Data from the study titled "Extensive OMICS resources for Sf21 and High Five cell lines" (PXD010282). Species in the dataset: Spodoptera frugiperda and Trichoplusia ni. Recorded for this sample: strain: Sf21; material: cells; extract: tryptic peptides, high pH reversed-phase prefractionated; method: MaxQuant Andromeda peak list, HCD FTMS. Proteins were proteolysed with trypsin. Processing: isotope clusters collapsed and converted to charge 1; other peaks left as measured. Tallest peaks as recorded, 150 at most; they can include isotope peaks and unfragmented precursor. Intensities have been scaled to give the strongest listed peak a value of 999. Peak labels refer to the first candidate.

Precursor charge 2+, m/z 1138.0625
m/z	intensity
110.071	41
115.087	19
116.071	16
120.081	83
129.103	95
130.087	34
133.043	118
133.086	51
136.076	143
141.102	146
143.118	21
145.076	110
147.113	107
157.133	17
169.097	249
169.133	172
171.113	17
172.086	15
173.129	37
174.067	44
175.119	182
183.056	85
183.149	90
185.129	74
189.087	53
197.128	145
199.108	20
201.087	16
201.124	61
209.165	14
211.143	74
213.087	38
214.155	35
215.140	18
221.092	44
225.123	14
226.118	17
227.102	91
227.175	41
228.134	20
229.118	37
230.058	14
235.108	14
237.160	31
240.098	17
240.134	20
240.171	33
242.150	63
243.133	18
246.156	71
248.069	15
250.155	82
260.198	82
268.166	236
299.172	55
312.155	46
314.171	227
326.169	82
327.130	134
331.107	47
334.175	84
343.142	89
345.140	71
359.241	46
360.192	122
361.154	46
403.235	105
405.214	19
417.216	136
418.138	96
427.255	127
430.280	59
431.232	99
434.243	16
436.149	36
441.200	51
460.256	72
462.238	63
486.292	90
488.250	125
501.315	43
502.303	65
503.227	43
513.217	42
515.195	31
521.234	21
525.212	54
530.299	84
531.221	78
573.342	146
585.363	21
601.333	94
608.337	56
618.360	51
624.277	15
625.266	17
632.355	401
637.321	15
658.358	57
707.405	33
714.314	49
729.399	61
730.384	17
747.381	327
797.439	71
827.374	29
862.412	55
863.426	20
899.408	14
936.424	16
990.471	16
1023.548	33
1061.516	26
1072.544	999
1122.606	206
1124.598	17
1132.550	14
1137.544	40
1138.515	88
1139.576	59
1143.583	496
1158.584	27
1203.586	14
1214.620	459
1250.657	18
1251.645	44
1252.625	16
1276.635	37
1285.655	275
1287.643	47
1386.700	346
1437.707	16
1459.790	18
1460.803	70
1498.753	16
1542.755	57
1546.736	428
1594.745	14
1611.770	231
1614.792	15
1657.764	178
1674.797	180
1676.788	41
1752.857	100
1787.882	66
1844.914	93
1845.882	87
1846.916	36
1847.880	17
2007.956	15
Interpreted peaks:
immonium C(cam) 133.043
immonium Y 136.076
a2 141.102
internal-GL-CO 143.118
internal-AL-CO 157.133
b2 169.097
internal-PV-CO 169.133
internal-GL 171.113
y1 175.119
internal-PL-CO 183.149
internal-AL 185.129
internal-PV 197.128
internal-LD-CO 201.124
internal-PL 211.143
internal-LQ-CO 214.155
internal-YG 221.092
internal-LD 229.118
internal-AAP 240.134
a3 240.171
internal-LQ 242.150
y2 246.156
b3-H2O 250.155
b3 268.166
internal-GLQ 299.172
internal-PLD 326.169
internal-YGL 334.175
y3 359.241
internal-PVY 360.192
a4 403.235
internal-PVYG 417.216
y4 430.280
b4 431.232
internal-PLDD 441.200
a5 460.256
internal-YGLQ 462.238
b5 488.250
y5 501.315
internal-LQC[+57.0215]T 503.227
internal-PVYGL 530.299
a6 573.342
b6 601.333
y6 632.355
internal-PVYGLQ 658.358
b7 729.399
y7 747.381
y8 862.412
b9 990.471
b10 1061.516
y10 1072.544
b11 1132.550
y11 1143.583
b12 1203.586
y12 1214.620
y13 1285.655
y14 1386.700
y15 1546.736
y16-NH3 1657.764
y16 1674.797
y17 1787.882
y18 1844.914
y19 2007.956
Candidates:
1) APVYGLQC[+57.0215]TAAAPLDDMAALAR	confident
Calculated monoisotopic mass: 2274.1137 Da
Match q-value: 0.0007
Neutral mass: 2274.110 Da